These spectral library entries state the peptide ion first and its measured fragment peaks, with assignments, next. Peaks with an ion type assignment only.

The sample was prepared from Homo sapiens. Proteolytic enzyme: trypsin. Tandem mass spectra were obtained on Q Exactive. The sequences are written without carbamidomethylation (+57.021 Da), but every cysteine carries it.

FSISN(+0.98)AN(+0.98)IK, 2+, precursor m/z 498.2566
  147.1113 ... 18 "y1"
  173.1267 ... 17 "internal SI-CO"
  201.1215 ... 18 "internal SI"
  207.1105 ... 72 "a2"
  235.1051 ... 40 "b2"
  260.1941 ... 66 "y2"
  302.0953 ... 12 "internal N(+0.98)AN(+0.98)"
  375.2202 ... 7 "y3"
  389.1264 ... 37 "internal SN(+0.98)AN(+0.98)"
  446.2561 ... 35 "y4"
  561.2830 ... 35 "y5"
  648.3137 ... 100 "y6"
  761.3961 ... 43 "y7"
  848.4278 ... 39 "y8"
Chance of being right: 99%